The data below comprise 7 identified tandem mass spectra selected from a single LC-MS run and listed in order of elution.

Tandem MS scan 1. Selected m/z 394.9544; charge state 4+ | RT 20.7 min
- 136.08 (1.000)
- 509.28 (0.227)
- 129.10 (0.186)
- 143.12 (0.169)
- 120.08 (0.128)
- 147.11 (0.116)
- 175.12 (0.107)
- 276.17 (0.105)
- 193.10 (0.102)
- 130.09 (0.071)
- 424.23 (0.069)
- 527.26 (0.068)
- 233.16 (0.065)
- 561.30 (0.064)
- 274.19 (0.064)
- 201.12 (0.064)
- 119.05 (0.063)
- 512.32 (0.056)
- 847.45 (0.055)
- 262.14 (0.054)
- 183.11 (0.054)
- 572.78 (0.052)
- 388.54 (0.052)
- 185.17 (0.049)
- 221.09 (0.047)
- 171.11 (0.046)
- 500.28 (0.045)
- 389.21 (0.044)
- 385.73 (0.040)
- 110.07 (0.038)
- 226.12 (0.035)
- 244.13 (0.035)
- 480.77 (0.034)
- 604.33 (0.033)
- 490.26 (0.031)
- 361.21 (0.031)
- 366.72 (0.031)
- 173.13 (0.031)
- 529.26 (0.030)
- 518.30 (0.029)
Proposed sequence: IVGYSTHHEHLQR
Chance of being right: 90%
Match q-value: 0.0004
Organism: Homo sapiens
Precursor neutral mass: 1575.788 Da
Fragment annotation:
- 136.08 (1.000) immonium Y
- 509.28 (0.227) ?
- 129.10 (0.186) ?
- 143.12 (0.169) ?
- 120.08 (0.128) ?
- 147.11 (0.116) ?
- 175.12 (0.107) y1
- 276.17 (0.105) ?
- 193.10 (0.102) ?
- 130.09 (0.071) ?
- 424.23 (0.069) ?
- 527.26 (0.068) ?
- 233.16 (0.065) ?
- 561.30 (0.064) ?
- 274.19 (0.064) ?
- 201.12 (0.064) ?
- 119.05 (0.063) ?
- 512.32 (0.056) ?
- 847.45 (0.055) ?
- 262.14 (0.054) ?
- 183.11 (0.054) ?
- 572.78 (0.052) y9²⁺
- 388.54 (0.052) ?
- 185.17 (0.049) a2
- 221.09 (0.047) ?
- 171.11 (0.046) ?
- 500.28 (0.045) ?
- 389.21 (0.044) ?
- 385.73 (0.040) ?
- 110.07 (0.038) immonium H
- 226.12 (0.035) ?
- 244.13 (0.035) ?
- 480.77 (0.034) ?
- 604.33 (0.033) ?
- 490.26 (0.031) ?
- 361.21 (0.031) ?
- 366.72 (0.031) ?
- 173.13 (0.031) ?
- 529.26 (0.030) y8²⁺
- 518.30 (0.029) ?

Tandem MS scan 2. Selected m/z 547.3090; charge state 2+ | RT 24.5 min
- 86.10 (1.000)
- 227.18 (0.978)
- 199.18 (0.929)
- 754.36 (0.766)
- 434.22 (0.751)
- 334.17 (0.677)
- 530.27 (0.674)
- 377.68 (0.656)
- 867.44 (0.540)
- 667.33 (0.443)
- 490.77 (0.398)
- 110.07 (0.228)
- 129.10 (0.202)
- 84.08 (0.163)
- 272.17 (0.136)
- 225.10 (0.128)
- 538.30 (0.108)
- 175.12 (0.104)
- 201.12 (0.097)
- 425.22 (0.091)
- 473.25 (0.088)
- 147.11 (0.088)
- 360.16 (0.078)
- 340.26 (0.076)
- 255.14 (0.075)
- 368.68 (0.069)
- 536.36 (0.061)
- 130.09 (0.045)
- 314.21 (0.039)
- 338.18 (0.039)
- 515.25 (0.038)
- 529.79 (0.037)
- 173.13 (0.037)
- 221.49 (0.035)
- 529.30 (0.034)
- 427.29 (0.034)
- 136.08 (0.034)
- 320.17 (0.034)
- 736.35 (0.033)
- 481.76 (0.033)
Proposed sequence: LLLSHGSNPR
Chance of being right: 99%
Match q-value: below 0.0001
Organism: Homo sapiens
Precursor neutral mass: 1092.603 Da
Fragment annotation:
- 86.10 (1.000) immonium L/I
- 227.18 (0.978) b2
- 199.18 (0.929) a2
- 754.36 (0.766) y7
- 434.22 (0.751) y8²⁺
- 334.17 (0.677) y6²⁺
- 530.27 (0.674) y5
- 377.68 (0.656) y7²⁺
- 867.44 (0.540) y8
- 667.33 (0.443) y6
- 490.77 (0.398) y9²⁺
- 110.07 (0.228) immonium H
- 129.10 (0.202) ?
- 84.08 (0.163) ?
- 272.17 (0.136) y2
- 225.10 (0.128) int. SH
- 538.30 (0.108) parent-H2O²⁺
- 175.12 (0.104) y1
- 201.12 (0.097) int. LS
- 425.22 (0.091) y8-H2O²⁺
- 473.25 (0.088) y4
- 147.11 (0.088) ?
- 360.16 (0.078) ?
- 340.26 (0.076) b3
- 255.14 (0.075) y2-NH3
- 368.68 (0.069) y7-H2O²⁺
- 536.36 (0.061) ?
- 130.09 (0.045) ?
- 314.21 (0.039) int. LLS
- 338.18 (0.039) int. LSH
- 515.25 (0.038) ?
- 529.79 (0.037) ?
- 173.13 (0.037) int. LS-CO
- 221.49 (0.035) ?
- 529.30 (0.034) ?
- 427.29 (0.034) b4
- 136.08 (0.034) ?
- 320.17 (0.034) int. LSH-H2O
- 736.35 (0.033) y7-H2O
- 481.76 (0.033) y9-H2O²⁺

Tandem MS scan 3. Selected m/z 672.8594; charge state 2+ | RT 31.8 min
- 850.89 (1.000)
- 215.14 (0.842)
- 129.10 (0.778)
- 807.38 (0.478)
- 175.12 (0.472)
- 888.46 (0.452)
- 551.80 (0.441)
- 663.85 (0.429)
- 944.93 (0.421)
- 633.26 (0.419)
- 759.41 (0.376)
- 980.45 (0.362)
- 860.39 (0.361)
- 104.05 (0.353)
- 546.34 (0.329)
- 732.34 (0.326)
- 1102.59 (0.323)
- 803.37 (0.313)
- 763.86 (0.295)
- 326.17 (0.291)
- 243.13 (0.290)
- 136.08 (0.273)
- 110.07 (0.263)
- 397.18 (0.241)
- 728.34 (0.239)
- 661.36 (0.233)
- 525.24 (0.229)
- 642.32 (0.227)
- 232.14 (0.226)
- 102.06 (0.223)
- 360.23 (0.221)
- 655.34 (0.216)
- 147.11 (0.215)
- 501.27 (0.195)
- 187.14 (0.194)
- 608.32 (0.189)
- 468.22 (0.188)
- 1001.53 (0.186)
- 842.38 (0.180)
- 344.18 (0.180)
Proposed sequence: EITLENKDNIR
Chance of being right: 99%
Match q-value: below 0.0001
Organism: Homo sapiens
Precursor neutral mass: 1343.704 Da
Fragment annotation:
- 850.89 (1.000) ?
- 215.14 (0.842) a2
- 129.10 (0.778) ?
- 807.38 (0.478) ?
- 175.12 (0.472) y1
- 888.46 (0.452) y7
- 551.80 (0.441) y9²⁺
- 663.85 (0.429) parent-H2O²⁺
- 944.93 (0.421) ?
- 633.26 (0.419) ?
- 759.41 (0.376) y6
- 980.45 (0.362) ?
- 860.39 (0.361) ?
- 104.05 (0.353) ?
- 546.34 (0.329) ?
- 732.34 (0.326) ?
- 1102.59 (0.323) y9
- 803.37 (0.313) ?
- 763.86 (0.295) ?
- 326.17 (0.291) b3-H2O
- 243.13 (0.290) b2
- 136.08 (0.273) ?
- 110.07 (0.263) ?
- 397.18 (0.241) ?
- 728.34 (0.239) ?
- 661.36 (0.233) ?
- 525.24 (0.229) ?
- 642.32 (0.227) ?
- 232.14 (0.226) ?
- 102.06 (0.223) a1
- 360.23 (0.221) ?
- 655.34 (0.216) ?
- 147.11 (0.215) ?
- 501.27 (0.195) y8²⁺
- 187.14 (0.194) ?
- 608.32 (0.189) ?
- 468.22 (0.188) ?
- 1001.53 (0.186) y8
- 842.38 (0.180) ?
- 344.18 (0.180) b3

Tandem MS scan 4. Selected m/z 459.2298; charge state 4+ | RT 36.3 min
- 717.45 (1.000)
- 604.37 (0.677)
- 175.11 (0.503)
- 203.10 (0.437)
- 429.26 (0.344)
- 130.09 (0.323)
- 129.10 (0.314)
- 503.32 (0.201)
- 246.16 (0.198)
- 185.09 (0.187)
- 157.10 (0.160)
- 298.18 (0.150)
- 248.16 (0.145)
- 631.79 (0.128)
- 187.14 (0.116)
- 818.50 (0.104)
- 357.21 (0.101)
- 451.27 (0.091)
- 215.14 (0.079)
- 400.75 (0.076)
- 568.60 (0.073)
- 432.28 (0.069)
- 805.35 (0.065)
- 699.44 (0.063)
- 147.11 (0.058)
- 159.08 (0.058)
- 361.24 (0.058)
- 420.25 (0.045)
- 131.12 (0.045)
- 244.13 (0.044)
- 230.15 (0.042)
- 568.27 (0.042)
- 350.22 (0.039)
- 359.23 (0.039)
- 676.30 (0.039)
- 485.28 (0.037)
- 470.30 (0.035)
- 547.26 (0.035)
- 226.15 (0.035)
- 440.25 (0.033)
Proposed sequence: IQAMKPMTKEEWDAR
Chance of being right: 90%
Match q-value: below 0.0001
Organism: Homo sapiens
Precursor neutral mass: 1832.890 Da
Fragment annotation:
- 717.45 (1.000) ?
- 604.37 (0.677) ?
- 175.11 (0.503) ?
- 203.10 (0.437) ?
- 429.26 (0.344) ?
- 130.09 (0.323) ?
- 129.10 (0.314) ?
- 503.32 (0.201) ?
- 246.16 (0.198) y2
- 185.09 (0.187) ?
- 157.10 (0.160) ?
- 298.18 (0.150) ?
- 248.16 (0.145) ?
- 631.79 (0.128) y10²⁺
- 187.14 (0.116) ?
- 818.50 (0.104) ?
- 357.21 (0.101) ?
- 451.27 (0.091) ?
- 215.14 (0.079) ?
- 400.75 (0.076) ?
- 568.60 (0.073) ?
- 432.28 (0.069) ?
- 805.35 (0.065) y6
- 699.44 (0.063) ?
- 147.11 (0.058) ?
- 159.08 (0.058) ?
- 361.24 (0.058) ?
- 420.25 (0.045) ?
- 131.12 (0.045) ?
- 244.13 (0.044) ?
- 230.15 (0.042) ?
- 568.27 (0.042) ?
- 350.22 (0.039) ?
- 359.23 (0.039) ?
- 676.30 (0.039) y5
- 485.28 (0.037) ?
- 470.30 (0.035) ?
- 547.26 (0.035) y4
- 226.15 (0.035) ?
- 440.25 (0.033) ?

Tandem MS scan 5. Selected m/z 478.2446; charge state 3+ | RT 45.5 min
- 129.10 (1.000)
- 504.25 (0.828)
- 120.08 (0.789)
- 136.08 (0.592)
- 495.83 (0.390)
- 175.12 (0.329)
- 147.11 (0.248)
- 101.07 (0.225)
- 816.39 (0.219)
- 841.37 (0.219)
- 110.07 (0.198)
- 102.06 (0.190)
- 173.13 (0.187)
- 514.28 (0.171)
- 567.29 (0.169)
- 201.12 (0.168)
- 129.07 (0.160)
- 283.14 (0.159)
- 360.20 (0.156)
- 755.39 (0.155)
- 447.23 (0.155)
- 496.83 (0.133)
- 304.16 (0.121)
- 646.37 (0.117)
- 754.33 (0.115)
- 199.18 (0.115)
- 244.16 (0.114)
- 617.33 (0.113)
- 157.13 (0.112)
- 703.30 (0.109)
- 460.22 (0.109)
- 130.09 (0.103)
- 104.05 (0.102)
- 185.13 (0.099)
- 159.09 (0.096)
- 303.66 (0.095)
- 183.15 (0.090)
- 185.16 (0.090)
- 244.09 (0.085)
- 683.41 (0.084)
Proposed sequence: GADIKDCLIGSGQR
Chance of being right: 99%
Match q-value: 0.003
Organism: Homo sapiens
Precursor neutral mass: 1431.712 Da
Fragment annotation:
- 129.10 (1.000) ?
- 504.25 (0.828) y5
- 120.08 (0.789) ?
- 136.08 (0.592) ?
- 495.83 (0.390) ?
- 175.12 (0.329) y1
- 147.11 (0.248) ?
- 101.07 (0.225) a2
- 816.39 (0.219) b8
- 841.37 (0.219) ?
- 110.07 (0.198) ?
- 102.06 (0.190) ?
- 173.13 (0.187) ?
- 514.28 (0.171) ?
- 567.29 (0.169) ?
- 201.12 (0.168) ?
- 129.07 (0.160) b2
- 283.14 (0.159) ?
- 360.20 (0.156) y3
- 755.39 (0.155) ?
- 447.23 (0.155) y4
- 496.83 (0.133) ?
- 304.16 (0.121) ?
- 646.37 (0.117) ?
- 754.33 (0.115) ?
- 199.18 (0.115) ?
- 244.16 (0.114) ?
- 617.33 (0.113) y6
- 157.13 (0.112) ?
- 703.30 (0.109) b7
- 460.22 (0.109) ?
- 130.09 (0.103) ?
- 104.05 (0.102) ?
- 185.13 (0.099) ?
- 159.09 (0.096) ?
- 303.66 (0.095) ?
- 183.15 (0.090) ?
- 185.16 (0.090) ?
- 244.09 (0.085) b3
- 683.41 (0.084) ?

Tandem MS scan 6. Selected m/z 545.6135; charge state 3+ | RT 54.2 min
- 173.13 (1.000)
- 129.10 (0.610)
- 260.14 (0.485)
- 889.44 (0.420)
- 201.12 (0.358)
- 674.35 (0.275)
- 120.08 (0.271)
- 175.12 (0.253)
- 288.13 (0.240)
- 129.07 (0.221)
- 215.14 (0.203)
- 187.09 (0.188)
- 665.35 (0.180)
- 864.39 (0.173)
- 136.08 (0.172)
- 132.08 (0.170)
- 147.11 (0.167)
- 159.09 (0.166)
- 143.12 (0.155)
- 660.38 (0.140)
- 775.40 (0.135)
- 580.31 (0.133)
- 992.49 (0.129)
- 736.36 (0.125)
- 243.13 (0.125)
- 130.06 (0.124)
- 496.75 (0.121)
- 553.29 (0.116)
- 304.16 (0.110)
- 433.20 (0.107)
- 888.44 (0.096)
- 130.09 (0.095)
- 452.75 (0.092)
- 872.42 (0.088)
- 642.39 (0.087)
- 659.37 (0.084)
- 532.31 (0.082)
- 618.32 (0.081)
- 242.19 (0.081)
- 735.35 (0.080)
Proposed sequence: TWEILKEDESGSLK
Chance of being right: 90%
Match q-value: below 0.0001
Precursor neutral mass: 1633.819 Da
Fragment annotation:
- 173.13 (1.000) ?
- 129.10 (0.610) y1-H2O
- 260.14 (0.485) a2
- 889.44 (0.420) ?
- 201.12 (0.358) ?
- 674.35 (0.275) y12²⁺
- 120.08 (0.271) ?
- 175.12 (0.253) ?
- 288.13 (0.240) b2
- 129.07 (0.221) ?
- 215.14 (0.203) ?
- 187.09 (0.188) ?
- 665.35 (0.180) y12-H2O²⁺
- 864.39 (0.173) y8
- 136.08 (0.172) ?
- 132.08 (0.170) ?
- 147.11 (0.167) y1
- 159.09 (0.166) immonium W
- 143.12 (0.155) ?
- 660.38 (0.140) ?
- 775.40 (0.135) ?
- 580.31 (0.133) ?
- 992.49 (0.129) y9
- 736.36 (0.125) ?
- 243.13 (0.125) ?
- 130.06 (0.124) ?
- 496.75 (0.121) y9²⁺
- 553.29 (0.116) y10²⁺
- 304.16 (0.110) ?
- 433.20 (0.107) ?
- 888.44 (0.096) ?
- 130.09 (0.095) y1-NH3
- 452.75 (0.092) ?
- 872.42 (0.088) ?
- 642.39 (0.087) ?
- 659.37 (0.084) ?
- 532.31 (0.082) ?
- 618.32 (0.081) ?
- 242.19 (0.081) y2-H2O
- 735.35 (0.080) y7

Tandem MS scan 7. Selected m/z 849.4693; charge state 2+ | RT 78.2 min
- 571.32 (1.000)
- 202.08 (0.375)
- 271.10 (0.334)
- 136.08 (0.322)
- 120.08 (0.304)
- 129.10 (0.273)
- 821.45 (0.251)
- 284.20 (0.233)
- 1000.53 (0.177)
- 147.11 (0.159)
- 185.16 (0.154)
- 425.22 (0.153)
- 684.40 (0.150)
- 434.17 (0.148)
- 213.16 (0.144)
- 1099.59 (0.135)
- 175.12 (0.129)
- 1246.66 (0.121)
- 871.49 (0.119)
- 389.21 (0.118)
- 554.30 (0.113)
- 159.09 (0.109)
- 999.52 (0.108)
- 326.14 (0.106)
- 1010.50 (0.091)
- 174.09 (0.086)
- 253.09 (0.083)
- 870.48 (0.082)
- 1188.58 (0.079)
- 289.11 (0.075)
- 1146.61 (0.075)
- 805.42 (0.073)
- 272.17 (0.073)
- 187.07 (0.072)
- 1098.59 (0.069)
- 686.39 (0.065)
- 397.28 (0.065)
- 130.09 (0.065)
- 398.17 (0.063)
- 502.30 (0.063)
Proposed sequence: LVALLEEEAEVINQK
Chance of being right: 99%
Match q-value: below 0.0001
Organism: Homo sapiens
Precursor neutral mass: 1696.924 Da
Fragment annotation:
- 571.32 (1.000) ?
- 202.08 (0.375) ?
- 271.10 (0.334) ?
- 136.08 (0.322) ?
- 120.08 (0.304) ?
- 129.10 (0.273) y1-H2O
- 821.45 (0.251) ?
- 284.20 (0.233) b3
- 1000.53 (0.177) ?
- 147.11 (0.159) y1
- 185.16 (0.154) a2
- 425.22 (0.153) ?
- 684.40 (0.150) ?
- 434.17 (0.148) ?
- 213.16 (0.144) b2
- 1099.59 (0.135) ?
- 175.12 (0.129) ?
- 1246.66 (0.121) ?
- 871.49 (0.119) ?
- 389.21 (0.118) y3
- 554.30 (0.113) ?
- 159.09 (0.109) ?
- 999.52 (0.108) ?
- 326.14 (0.106) ?
- 1010.50 (0.091) ?
- 174.09 (0.086) ?
- 253.09 (0.083) ?
- 870.48 (0.082) ?
- 1188.58 (0.079) y10
- 289.11 (0.075) ?
- 1146.61 (0.075) ?
- 805.42 (0.073) ?
- 272.17 (0.073) ?
- 187.07 (0.072) ?
- 1098.59 (0.069) ?
- 686.39 (0.065) ?
- 397.28 (0.065) b4
- 130.09 (0.065) y1-NH3
- 398.17 (0.063) ?
- 502.30 (0.063) y4
Likely interfering peptide: NSSYFVEWIPNNVK (2+), giving 202.08 -> b2, 289.11 -> b3, 571.32 -> y5, 684.40 -> y6, 999.52 -> y8, 1098.59 -> y9

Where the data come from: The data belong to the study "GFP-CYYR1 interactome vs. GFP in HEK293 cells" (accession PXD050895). The sample was taken from Homo sapiens. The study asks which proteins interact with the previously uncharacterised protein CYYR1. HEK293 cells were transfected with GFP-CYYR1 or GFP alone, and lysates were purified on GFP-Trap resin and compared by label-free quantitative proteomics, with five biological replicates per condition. Sample details: strain: HEK293; material: cell lysate; extract: GFP-Trap affinity pull-down. The digest was prepared with trypsin. Measured on Q Exactive HF-X (HCD).